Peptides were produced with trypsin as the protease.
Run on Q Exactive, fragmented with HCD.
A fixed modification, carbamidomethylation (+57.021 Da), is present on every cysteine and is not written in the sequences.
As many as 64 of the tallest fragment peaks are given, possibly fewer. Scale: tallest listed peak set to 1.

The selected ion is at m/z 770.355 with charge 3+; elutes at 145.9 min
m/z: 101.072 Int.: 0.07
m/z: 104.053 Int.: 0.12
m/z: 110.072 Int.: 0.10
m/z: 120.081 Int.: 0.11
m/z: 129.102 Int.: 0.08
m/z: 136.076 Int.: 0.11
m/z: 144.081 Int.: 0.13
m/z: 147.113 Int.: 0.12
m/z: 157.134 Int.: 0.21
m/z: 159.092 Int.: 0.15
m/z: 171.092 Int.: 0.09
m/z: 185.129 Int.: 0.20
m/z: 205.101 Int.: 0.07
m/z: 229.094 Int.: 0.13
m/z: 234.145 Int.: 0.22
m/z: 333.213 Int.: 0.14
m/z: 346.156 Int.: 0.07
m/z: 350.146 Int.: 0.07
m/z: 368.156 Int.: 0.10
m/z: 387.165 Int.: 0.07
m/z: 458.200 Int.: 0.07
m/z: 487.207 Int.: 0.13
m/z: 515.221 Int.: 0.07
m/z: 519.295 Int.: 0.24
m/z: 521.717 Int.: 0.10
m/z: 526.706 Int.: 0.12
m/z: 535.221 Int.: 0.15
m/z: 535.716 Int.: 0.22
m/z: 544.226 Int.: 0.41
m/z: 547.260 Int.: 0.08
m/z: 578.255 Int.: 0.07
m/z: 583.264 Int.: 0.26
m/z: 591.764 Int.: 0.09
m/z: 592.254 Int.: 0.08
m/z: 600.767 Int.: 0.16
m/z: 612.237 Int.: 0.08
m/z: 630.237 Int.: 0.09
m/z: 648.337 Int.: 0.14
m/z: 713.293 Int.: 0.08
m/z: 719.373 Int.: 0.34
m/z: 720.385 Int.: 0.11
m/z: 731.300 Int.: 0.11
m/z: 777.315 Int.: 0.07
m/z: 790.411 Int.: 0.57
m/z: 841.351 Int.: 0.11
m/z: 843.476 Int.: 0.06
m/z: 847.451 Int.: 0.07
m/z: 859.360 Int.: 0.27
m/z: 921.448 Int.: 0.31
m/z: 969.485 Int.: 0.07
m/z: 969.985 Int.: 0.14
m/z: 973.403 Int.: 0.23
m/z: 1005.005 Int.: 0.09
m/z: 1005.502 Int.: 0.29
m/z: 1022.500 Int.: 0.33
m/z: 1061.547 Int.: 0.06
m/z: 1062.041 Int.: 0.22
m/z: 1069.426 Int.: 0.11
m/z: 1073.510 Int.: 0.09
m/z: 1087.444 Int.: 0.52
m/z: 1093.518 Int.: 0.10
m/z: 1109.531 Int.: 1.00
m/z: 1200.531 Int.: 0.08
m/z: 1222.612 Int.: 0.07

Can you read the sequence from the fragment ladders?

For precursor m/z 770.355 and charge 3+: neutral mass 2308.043 Da.

y ladder, read from the C-terminal end, beginning with water plus a proton (19.018):
y1 147.113: +128.095 = K
y2 234.145: +87.032 = S
y3 333.213: +99.068 = V
y4 519.295: +186.082 = W
y5 648.337: +129.042 = E
y6 719.373: +71.036 = A
y7 790.411: +71.038 = A
y8 921.448: +131.037 = M
y9 1022.500: +101.052 = T
y10 1109.531: +87.031 = S
y11 1222.612: +113.081 = L/I
From the final y ion to the full peptide (MH+): 1086.44 = a gap that this step does not resolve

From the N-terminus, the b series, with one proton (1.007) as its origin:
b(n) 368.156: +367.149 = a gap that this step does not resolve
b(n) 515.221: +147.065 = F
b(n) 731.300: +216.079 = maybe D + T, or E + S; order not shown
b(n) 859.360: +128.060 = Q
b(n) 973.403: +114.043 = N
b(n) 1087.444: +114.041 = N
b(n) 1200.531: +113.087 = L/I

These steps get as far as [367.149 Da]F[216.079 Da]QNNLSTMAAEWVSK, leaving the gaps open. Read L as L or I.

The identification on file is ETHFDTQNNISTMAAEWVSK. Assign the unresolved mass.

The gap of 367.149 is ETH, calculated 367.149.
The gap of 216.079 is DT, calculated 216.075.
Calculated mass 2308.043 Da; observed 2308.043 Da.

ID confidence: 99%
Interpreted peaks:
- y10, 1109.531
- y7, 790.411
- b9, 1087.444
- b9++, 544.226
- y6, 719.373
- y9, 1022.500
- y8, 921.448
- b7, 859.360
- y4, 519.295
- b8, 973.403
- y2, 234.145
- b9-NH3++, 535.716
- b10++, 600.767
- immonium W, 159.092
- b9-H2O++, 535.221
- y3, 333.213
- y5, 648.337
- NN internal, 229.094
- b8++, 487.207
- immonium M, 104.053
- y1, 147.113
- immonium F, 120.081
- b7-H2O, 841.351
- b6, 731.300
- b9-H2O, 1069.426
- b3, 368.156
- immonium H, 110.072
- b10-H2O++, 591.764
- b6-H2O, 713.293
- y1-H2O, 129.102
- b10, 1200.531
- b5-H2O, 612.237
- b10-NH3++, 592.254
- TQNN internal, 458.200
- b3-H2O, 350.146
- AEW internal, 387.165
- y11, 1222.612
- b4, 515.221
- immonium Q, 101.072